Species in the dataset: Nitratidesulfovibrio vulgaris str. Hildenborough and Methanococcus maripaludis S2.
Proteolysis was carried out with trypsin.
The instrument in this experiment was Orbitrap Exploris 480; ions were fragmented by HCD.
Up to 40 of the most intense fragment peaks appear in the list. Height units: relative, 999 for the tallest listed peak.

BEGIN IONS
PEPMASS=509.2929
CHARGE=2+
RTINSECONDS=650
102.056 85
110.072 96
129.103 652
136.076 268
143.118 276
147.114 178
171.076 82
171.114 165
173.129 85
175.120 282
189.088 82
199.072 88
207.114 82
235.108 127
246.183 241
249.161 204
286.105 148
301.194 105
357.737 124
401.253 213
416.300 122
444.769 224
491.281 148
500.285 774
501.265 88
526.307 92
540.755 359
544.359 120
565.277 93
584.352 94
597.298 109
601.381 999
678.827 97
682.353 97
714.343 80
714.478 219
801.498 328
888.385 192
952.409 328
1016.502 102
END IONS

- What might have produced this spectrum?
  ESSLGQLKR
Conf.: secure, 99%
Competing matches: none in contention

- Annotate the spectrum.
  {"y(5)": 601.38, "precursor-H2O²⁺": 500.29, "y(7)": 801.50, "y(1)": 175.12, "LG-CO internal": 143.12, "y(8)²⁺": 444.77, "y(7)²⁺": 401.25, "LG internal": 171.11, "b(3)-H2O": 286.11, "y(6)²⁺": 357.74, "y(3)": 416.30, "y(4)": 544.36, "y(5)²⁺": 301.19, "y(5)-NH3": 584.35, "b(2)-H2O": 199.07, "a(1)": 102.06, "a(2)": 189.09}

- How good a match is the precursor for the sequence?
  From the calculated m/z, 509.2880, an error of +9.6 ppm follows.

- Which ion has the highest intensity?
  That's y(5) at m/z 601.381, in other words the last 5 residues (GQLKR), charge 1+.

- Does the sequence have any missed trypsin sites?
  The enzyme failed to cut after K8, giving a count of 1.

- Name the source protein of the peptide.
  Methyl-accepting chemotaxis protein (DVU_1857, Q72AY3, Nitratidesulfovibrio vulgaris), residues 40 to 48.